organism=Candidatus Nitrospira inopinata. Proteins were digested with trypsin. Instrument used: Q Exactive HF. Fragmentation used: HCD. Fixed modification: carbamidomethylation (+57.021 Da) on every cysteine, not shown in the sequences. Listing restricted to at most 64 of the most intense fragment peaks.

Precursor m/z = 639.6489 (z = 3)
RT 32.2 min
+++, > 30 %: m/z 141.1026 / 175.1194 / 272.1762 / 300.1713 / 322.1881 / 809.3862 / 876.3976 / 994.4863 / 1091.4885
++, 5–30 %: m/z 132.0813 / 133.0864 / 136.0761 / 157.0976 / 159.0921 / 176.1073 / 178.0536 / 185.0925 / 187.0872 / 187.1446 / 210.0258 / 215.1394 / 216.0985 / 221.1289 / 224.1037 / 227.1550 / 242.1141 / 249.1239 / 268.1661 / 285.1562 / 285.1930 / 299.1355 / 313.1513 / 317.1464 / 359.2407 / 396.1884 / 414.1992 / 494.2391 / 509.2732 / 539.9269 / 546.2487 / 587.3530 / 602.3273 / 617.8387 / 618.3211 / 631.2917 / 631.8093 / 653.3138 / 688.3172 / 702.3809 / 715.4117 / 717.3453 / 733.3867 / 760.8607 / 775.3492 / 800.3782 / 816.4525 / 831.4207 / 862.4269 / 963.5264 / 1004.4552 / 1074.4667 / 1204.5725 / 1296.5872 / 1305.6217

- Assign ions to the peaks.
  y(2) 322.19 | y(10) 1091.49 | a(2) 272.18 | y(8) 876.40 | y(1) 175.12 | b(2) 300.17 | y(16)++ 809.39 | y(7) 775.35 | Imm-W 159.09 | int(PSGA) 313.15 | y(11) 1204.57 | int(PS) 185.09 | int(PSG) 242.11 | int(PS-CO) 157.10 | y(6) 688.32 | y(12) 1305.62 | y(9) 1004.46 | y(15)++ 760.86 | int(SQT-H2O) 299.14 | y(10)++ 546.25 | int(PSGAT) 414.20 | y(14)++ 717.35 | y(4) 494.24 | y(5) 631.29 | y(16)+++ 539.93 | int(PSG-H2O) 224.10 | y(12)++ 653.31 | int(SQT) 317.15 | int(TI-CO) 187.14 | y(16)-H2O++ 800.38 | y(10)-NH3 1074.47 | int(TI) 215.14 | int(SQ) 216.10

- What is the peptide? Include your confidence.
  IWPSGATISQTSGHGDFR
Certainty: confident